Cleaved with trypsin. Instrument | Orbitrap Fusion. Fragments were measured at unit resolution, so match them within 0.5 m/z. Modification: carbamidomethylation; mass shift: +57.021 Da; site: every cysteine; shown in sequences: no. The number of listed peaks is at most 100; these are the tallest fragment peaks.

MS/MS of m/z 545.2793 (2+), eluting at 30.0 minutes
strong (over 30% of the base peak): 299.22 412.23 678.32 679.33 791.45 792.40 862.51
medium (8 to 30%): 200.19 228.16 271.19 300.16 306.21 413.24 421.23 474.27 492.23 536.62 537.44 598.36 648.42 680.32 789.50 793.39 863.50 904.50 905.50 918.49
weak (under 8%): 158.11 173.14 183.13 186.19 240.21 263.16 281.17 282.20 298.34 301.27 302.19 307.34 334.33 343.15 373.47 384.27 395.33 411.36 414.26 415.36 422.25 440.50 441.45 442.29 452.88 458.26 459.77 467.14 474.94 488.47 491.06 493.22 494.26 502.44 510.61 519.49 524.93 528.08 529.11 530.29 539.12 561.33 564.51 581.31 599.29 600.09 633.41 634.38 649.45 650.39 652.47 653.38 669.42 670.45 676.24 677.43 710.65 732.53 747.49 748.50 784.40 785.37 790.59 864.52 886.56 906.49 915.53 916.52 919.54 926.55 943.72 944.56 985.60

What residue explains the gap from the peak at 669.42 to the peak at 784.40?
Here the gap is 114.98, a match for aspartate (D) with its residue mass of 115.03.

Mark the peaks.
306.21 y2 +MR; 421.23 y3 +D; 492.23 y4 +A; 678.32 y5 +W; 791.45 y6 +I; 904.50 y7 +L; 452.88 y7²⁺; 186.19 b2 +NA; 299.22 b3 +L; 412.23 b4 +I; 598.36 b5 +W; 669.42 b6 +A; 784.40 b7 +D; 474.27 y4-H2O; 281.17 b3-H2O; 282.20 b3-NH3; 581.31 b5-NH3; 271.19 a3; 384.27 a4; 536.62 precursor-H2O²⁺; 413.24 b4 M+1; 422.25 y3 M+1; 493.22 y4 M+1; 599.29 b5 M+1; 670.45 b6 M+1; 679.33 y5 M+1; 785.37 b7 M+1; 792.40 y6 M+1; 905.50 y7 M+1

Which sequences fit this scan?
#1 NALIWADMR [very strong]